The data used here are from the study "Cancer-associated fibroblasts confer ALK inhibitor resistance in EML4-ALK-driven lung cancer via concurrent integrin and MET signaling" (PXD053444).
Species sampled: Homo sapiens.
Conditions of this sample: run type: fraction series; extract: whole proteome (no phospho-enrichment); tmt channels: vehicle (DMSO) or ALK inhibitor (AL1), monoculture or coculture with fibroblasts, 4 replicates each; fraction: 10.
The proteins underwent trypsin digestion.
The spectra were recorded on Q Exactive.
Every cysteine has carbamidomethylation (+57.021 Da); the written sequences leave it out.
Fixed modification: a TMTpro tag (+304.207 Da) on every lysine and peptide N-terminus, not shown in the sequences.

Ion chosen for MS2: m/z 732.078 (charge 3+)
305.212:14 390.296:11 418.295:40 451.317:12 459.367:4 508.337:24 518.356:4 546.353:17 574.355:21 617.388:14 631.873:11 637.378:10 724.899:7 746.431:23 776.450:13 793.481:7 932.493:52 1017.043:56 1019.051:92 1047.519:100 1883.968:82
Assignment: LQAEADDLQIREGK 0.99
Calculated mass: 2193.2250 Da
Intensity explained: 62%
Species: Homo sapiens
Peaks accounted for: {"1047.519": "b7", "932.493": "b6", "418.295": "b1", "508.337": "y2", "746.431": "b4", "574.355": "y7²⁺", "546.353": "b2", "305.212": "tag ion", "617.388": "b3", "776.450": "y4-NH3", "451.317": "y1", "390.296": "a1", "631.873": "y8²⁺", "637.378": "y3", "793.481": "y4", "724.899": "y10²⁺", "518.356": "a2"}